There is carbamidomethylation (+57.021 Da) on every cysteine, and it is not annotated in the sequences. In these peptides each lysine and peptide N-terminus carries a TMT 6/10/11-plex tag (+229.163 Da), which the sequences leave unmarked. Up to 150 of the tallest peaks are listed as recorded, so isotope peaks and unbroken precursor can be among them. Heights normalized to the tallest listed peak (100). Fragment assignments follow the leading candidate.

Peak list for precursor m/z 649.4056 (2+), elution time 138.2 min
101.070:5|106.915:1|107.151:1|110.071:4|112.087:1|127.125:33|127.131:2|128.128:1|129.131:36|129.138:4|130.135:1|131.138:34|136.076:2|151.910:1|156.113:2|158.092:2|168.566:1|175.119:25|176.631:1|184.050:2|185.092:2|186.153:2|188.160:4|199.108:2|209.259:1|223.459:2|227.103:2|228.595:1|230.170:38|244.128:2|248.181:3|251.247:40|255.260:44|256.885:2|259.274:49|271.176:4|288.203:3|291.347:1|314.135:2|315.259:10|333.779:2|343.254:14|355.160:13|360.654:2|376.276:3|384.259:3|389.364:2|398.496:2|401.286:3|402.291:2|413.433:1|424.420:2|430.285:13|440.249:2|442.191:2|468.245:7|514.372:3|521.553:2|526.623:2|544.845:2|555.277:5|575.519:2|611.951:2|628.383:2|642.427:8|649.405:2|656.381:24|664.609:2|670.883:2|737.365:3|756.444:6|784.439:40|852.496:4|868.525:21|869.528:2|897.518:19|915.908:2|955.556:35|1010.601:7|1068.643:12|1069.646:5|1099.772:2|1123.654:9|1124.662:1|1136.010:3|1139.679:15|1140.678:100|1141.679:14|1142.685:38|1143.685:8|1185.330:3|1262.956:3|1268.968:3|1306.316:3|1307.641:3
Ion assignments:
175.119	y1
288.203	y2
401.286	y3
514.372	y4
642.427	y5
868.525	y7
955.556	y8
343.254	b1
430.285	b2
656.381	b4
784.439	b5
897.518	b6
1010.601	b7
158.092	y1-NH3
271.176	y2-NH3
384.259	y3-NH3
315.259	a1
628.383	a4
756.444	a5
869.528	a6
649.405	p²⁺
314.135	int(SPE)
355.160	int(PEQ)
442.191	int(SPEQ)
468.245	int(PEQI)
101.070	immonium Q
112.087	immonium R-NH3
230.170	intact tag
127.125	reporter
127.131	reporter
128.128	reporter
129.131	reporter
129.138	reporter
130.135	reporter
131.138	reporter
402.291	y3 isotope
Top hit: LSPEQILIR
Conf.: 99%
Monoisotopic mass: 1296.7968 Da
Precursor error: -0.1 ppm
Matched intensity: 50%
Bonds covered: 7 of 8
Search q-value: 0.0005
From protein: Plastin-3 (MGAL_10B016256, A0A8B6C763)
Location: 265-273
Precursor neutral mass: 1296.797 Da

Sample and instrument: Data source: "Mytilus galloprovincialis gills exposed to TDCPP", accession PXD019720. The sample comes from Mytilus galloprovincialis. Sample conditions: run type: fraction series; material: gills; mixed conditions: control, solvent control (acetone) and TDCPP 10 µg/L at 7 and 28 days; extract: high pH reversed-phase peptide fraction; fraction: fraction 6. Proteins were digested with trypsin. The measurements were made on LTQ Orbitrap Elite.